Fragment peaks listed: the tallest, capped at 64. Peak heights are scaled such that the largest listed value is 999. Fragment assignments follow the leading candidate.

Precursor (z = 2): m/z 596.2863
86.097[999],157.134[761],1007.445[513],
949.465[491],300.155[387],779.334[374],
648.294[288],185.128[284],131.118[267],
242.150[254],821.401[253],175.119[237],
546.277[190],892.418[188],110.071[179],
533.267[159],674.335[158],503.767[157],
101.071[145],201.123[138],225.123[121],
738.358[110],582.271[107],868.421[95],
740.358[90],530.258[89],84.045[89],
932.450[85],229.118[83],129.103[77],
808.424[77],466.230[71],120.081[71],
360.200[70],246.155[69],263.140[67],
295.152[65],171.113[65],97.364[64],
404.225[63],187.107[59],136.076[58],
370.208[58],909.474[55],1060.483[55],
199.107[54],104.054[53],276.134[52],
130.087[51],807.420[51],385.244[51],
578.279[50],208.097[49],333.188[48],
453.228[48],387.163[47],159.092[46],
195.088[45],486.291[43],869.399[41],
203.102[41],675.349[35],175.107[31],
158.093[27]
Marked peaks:
  175.119 y1 +R
  333.188 y3 +AS
  404.225 y4 +A
  533.267 y5 +E
  648.294 y6 +D
  779.334 y7 +M
  892.418 y8 +L
  1007.445 y9 +D
  185.128 b2 +AI
  300.155 b3 +D
  158.093 y1-NH3
  157.134 a2
  201.123 int. ID-CO
  229.118 int. ID
  84.045 Imm-E-H2O
  86.097 Imm-L/I
  104.054 Imm-M
Proposed peptides:
1. AIDLMDEAASR (confident)
Modified residues: none | Elemental formula: C48H82N14O19S | Calculated mass: 1190.5601 Da | Error: -1.8 ppm | Matched intensity: 51% | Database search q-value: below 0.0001 | Source protein: Chaperone protein ClpB (clpB, A1AY35) | Residues: 390-400 | Residues the ladder does not order: A1-I2, A9-S10
Likely interfering peptide: LQQFQWNAR, 2+, precursor 595.81. Ions: b2 242.150, y2 246.155, y3 360.200, b3 370.208, y4 546.277, y5 674.335, y6 821.401, y7 949.465

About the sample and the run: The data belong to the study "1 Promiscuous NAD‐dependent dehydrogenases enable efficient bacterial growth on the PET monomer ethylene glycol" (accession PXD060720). organism=Paracoccus denitrificans SD1. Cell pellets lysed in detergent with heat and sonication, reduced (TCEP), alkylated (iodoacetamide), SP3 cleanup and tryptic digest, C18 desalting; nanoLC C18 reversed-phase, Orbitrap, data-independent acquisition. The sample: material: cells. The protease used was trypsin. Precursors were fragmented using HCD; instrument: Orbitrap Exploris 480.